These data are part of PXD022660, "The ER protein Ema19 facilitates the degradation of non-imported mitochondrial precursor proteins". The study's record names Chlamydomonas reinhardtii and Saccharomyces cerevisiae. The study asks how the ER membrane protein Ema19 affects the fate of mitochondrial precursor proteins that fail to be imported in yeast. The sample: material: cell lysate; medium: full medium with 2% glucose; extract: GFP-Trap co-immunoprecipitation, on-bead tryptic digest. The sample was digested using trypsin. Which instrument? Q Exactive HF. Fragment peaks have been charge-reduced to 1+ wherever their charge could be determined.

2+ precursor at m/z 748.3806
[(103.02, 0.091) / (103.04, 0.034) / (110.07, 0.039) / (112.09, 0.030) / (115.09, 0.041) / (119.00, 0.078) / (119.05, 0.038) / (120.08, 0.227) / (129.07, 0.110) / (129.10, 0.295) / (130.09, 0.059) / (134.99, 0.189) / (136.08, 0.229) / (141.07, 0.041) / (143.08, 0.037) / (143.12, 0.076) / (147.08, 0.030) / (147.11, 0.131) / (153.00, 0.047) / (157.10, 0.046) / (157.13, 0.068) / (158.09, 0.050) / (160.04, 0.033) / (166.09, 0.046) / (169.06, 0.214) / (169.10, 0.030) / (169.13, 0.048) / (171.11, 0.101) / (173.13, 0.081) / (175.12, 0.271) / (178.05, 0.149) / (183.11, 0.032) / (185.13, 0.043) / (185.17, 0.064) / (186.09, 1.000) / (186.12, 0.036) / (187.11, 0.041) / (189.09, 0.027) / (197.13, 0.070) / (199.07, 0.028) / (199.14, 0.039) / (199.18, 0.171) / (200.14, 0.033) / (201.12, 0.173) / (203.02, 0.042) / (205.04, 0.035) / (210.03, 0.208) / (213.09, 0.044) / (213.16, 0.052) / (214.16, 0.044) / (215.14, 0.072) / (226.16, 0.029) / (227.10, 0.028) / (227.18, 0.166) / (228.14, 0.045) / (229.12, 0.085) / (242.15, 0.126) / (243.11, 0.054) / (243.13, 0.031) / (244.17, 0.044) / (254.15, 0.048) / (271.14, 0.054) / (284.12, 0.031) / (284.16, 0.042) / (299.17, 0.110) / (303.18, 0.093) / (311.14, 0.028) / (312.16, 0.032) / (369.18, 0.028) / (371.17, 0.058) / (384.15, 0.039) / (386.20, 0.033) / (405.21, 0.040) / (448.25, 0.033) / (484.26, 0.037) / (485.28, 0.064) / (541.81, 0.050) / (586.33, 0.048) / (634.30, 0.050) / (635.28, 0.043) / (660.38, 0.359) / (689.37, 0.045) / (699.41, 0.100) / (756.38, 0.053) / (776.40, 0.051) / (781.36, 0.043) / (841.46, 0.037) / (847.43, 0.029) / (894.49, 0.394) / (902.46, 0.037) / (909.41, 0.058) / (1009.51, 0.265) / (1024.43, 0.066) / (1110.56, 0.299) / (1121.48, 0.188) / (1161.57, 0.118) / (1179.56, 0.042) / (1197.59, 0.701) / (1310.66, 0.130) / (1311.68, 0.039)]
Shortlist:
1. GQISTDFSPFIQR	confident, 99%
Precursor mass error: -0.0 ppm; Cleavages seen: 8 of 12; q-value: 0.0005; Protein match: Importin subunit beta-3 (PSE1, P32337); Protein's organism: Saccharomyces cerevisiae; Observed mass: 1494.747 Da; Cleavage: one end was not made by the enzyme
Interpreted peaks: 112.09 -> R-NH3 immonium, 120.08 -> F immonium, 158.09 -> a2, 169.06 -> b2-NH3, 173.13 -> internal IS-CO, 175.12 -> y1, 183.11 -> internal IS-H2O, 186.09 -> b2, 189.09 -> internal ST, 201.12 -> internal IS, 214.16 -> internal QI-CO, 242.15 -> internal QI, 299.17 -> b3, 303.18 -> y2, 369.18 -> b4-NH3, 386.20 -> b4, 660.38 -> y5, 894.49 -> y7, 1009.51 -> y8, 1110.56 -> y9, 1197.59 -> y10